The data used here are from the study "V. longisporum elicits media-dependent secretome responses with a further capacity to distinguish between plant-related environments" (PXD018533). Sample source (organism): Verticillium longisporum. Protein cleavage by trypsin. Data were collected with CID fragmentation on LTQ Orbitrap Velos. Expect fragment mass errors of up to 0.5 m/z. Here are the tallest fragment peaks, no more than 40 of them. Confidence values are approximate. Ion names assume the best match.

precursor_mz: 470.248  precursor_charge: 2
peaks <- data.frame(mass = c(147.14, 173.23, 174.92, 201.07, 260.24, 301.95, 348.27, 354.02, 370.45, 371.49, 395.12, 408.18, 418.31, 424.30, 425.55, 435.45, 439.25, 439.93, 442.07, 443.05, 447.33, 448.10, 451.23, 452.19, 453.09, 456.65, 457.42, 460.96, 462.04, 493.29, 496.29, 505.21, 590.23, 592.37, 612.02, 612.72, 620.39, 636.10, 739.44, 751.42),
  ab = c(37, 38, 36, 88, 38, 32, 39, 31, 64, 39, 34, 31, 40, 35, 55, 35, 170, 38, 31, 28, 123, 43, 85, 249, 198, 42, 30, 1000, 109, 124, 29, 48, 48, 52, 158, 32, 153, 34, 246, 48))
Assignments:
493.29 y5
592.37 y6 +V
739.44 y7 +F
201.07 b2 +TV
348.27 b3 +F
447.33 b4 +V
418.31 y4-H2O
173.23 a2
460.96 precursor-H2O++
ID: TVFVGSSSR
How sure: almost certain, 98%
Not ruled out: none close
Modified residues: none
Monoisotopic mass: 938.4821 Da
Share of listed intensity explained: 46%
Measured neutral mass: 938.481 Da
Residues whose order the peaks leave open: T1-V2, G5-R9